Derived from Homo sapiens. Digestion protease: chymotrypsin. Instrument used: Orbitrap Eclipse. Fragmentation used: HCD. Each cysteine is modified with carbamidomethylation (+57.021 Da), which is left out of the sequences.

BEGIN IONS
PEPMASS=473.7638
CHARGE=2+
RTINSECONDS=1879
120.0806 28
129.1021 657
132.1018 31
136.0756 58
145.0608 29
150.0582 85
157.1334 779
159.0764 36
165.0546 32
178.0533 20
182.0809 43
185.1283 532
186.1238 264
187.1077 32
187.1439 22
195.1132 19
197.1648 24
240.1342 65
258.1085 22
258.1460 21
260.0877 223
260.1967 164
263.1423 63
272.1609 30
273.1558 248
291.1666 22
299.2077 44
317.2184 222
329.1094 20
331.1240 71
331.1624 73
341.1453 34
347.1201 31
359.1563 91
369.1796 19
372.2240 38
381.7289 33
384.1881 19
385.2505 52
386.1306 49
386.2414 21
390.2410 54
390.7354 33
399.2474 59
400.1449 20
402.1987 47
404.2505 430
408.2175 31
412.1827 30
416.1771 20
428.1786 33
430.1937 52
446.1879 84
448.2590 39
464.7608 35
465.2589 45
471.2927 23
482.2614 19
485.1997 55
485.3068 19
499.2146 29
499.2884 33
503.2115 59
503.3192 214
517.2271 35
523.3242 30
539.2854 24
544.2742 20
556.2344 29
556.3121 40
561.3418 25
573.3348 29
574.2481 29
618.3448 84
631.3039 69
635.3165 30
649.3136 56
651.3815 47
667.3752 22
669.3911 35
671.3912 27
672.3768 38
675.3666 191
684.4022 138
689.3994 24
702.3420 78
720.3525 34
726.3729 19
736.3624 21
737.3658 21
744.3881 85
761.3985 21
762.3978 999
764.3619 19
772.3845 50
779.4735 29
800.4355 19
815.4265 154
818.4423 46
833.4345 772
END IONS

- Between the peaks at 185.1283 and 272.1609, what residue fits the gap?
  Taking the difference yields 87.0326, in agreement with serine (S), residue mass 87.0320.

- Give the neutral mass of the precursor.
  Subtract 1.00728 from the m/z and multiply the result by 2: 945.513 Da.

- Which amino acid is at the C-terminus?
  Leucine or isoleucine, i.e. L/I.

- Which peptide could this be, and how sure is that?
  IASGDVSGKL, probability 99%

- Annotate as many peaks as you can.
  132.1018 y1; 260.1967 y2; 317.2184 y3; 404.2505 y4; 503.3192 y5; 618.3448 y6; 675.3666 y7; 762.3978 y8; 833.4345 y9; 185.1283 b2; 272.1609 b3; 815.4265 b9; 408.2175 b9(2+); 299.2077 y3-18; 386.2414 y4-18; 485.3068 y5-18; 744.3881 y8-18; 157.1334 a2; 464.7608 p-18(2+); 145.0608 int. SG; 159.0764 int. AS; 186.1238 int. GK; 187.1077 int. VS; 260.0877 int. SGD; 273.1558 int. SGK; 331.1240 int. ASGD; 359.1563 int. SGDV; 372.2240 int. VSGK